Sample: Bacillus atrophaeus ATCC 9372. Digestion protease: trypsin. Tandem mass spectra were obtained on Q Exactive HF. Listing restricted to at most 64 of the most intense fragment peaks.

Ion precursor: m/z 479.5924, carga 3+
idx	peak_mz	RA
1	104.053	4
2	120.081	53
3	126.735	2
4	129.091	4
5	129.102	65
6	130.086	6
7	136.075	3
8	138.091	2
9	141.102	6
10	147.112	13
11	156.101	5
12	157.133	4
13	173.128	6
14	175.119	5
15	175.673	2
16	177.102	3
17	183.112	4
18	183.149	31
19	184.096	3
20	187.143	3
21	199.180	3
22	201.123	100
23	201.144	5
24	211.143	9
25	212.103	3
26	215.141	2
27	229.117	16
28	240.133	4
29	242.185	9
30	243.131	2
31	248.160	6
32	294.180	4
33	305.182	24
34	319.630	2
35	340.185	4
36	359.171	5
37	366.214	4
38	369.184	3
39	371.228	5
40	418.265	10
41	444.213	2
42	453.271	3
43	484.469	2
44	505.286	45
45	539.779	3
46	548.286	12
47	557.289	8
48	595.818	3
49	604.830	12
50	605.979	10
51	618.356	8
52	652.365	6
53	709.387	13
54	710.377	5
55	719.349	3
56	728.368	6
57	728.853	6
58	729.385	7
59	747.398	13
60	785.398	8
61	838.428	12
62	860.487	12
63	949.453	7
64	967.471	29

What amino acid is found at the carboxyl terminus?
Lysine (K).

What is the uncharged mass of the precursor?
1435.755 Da, found by subtracting 1.00728 from the m/z and multiplying the difference by 3.

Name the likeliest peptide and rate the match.
DLLKEEGFSLGTK
Estimated probability: 99%

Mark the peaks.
[(120.081, "imm F"), (129.102, "y1-H2O"), (130.086, "y1-NH3"), (147.112, "y1"), (201.123, "a2"), (229.117, "b2"), (242.185, "internal LK"), (248.160, "y2"), (305.182, "y3"), (371.228, "internal LKE"), (418.265, "y4"), (453.271, "b4-NH3"), (548.286, "y10²⁺"), (595.818, "y11-H2O²⁺"), (604.830, "y11²⁺"), (652.365, "y6"), (709.387, "y7"), (710.377, "b6-H2O"), (785.398, "b7"), (838.428, "y8"), (949.453, "y9-H2O"), (967.471, "y9")]

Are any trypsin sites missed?
n = 1; after K4.

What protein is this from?
Stage V sporulation protein AD (BATR1942_09985, A0ABM5LYG5), residues 245 to 257.

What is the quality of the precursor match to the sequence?
Calculated m/z: 479.5926; error: -0.3 ppm.

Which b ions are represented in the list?
b2 and b7.